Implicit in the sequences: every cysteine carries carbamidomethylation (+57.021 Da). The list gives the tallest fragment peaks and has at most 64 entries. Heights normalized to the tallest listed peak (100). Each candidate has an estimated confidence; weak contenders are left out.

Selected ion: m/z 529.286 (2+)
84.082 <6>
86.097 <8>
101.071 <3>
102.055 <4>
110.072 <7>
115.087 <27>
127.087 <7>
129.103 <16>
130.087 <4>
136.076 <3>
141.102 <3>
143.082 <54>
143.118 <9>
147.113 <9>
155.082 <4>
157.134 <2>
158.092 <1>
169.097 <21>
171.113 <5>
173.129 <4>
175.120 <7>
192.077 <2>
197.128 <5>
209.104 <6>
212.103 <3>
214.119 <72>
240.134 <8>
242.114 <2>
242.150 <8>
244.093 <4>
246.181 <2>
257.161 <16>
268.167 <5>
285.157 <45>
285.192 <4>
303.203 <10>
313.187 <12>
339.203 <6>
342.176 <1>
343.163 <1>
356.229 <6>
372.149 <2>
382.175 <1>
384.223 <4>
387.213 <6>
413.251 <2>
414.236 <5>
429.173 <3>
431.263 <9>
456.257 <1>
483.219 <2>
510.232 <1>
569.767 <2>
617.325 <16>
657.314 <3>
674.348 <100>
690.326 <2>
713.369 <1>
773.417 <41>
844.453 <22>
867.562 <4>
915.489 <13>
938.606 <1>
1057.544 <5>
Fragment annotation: 147.11 [y1] | 246.18 [y2] | 303.20 [y3] | 431.26 [y4] | 617.33 [y6] | 674.35 [y7] | 773.42 [y8] | 387.21 [y8(2+)] | 844.45 [y9] | 915.49 [y10] | 143.08 [b2] | 214.12 [b3] | 285.16 [b4] | 384.22 [b5] | 129.10 [y1-18] | 130.09 [y1-17] | 285.19 [y3-18] | 413.25 [y4-18] | 414.24 [y4-17] | 657.31 [y7-17] | 115.09 [a2] | 257.16 [a4] | 356.23 [a5] | 143.12 [AV-28 internal] | 171.11 [AV internal] | 242.15 [AAV internal] | 244.09 [GGE internal] | 313.19 [AAAV internal] | 343.16 [VGGE internal] | 84.08 [imm K-17] | 101.07 [imm Q] | 102.06 [imm E]
Peptide matches:
1. AAAAVGGEQGVK (prob. 99%)
Calculated monoisotopic mass: 1056.5564 Da; Intensity explained: 80%; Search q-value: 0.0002; Protein match: Uncharacterized protein (SMACR_01844, A0A8S9A3L2); Organism: Sordaria macrospora; Precursor neutral mass: 1056.557 Da; Order not fixed by the main ion series: G7-E8

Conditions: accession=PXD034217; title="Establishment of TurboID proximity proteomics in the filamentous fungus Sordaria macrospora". The sample under study is from Sordaria macrospora. Mycelium ground in liquid nitrogen, lysed, SDS-denatured; biotinylated proteins enriched on Strep-Tactin Sepharose, short SDS-PAGE, in-gel trypsin digest, C18 StageTips; nanoLC C18 50 cm, Q Exactive HF, HCD, label-free quantification (MaxQuant). Sample details: material: mycelium; medium: Sordaria Westergaard's medium with 50 nM biotin and 40 mg/L arginine; time: 4 days growth; treatment: biotin boost 10 µM, 30 min; extract: biotin affinity purification (Strep-Tactin). enzyme=trypsin. MS/MS acquired on Q Exactive HF. Where isotope peaks gave a fragment's charge, it was converted to its singly charged m/z.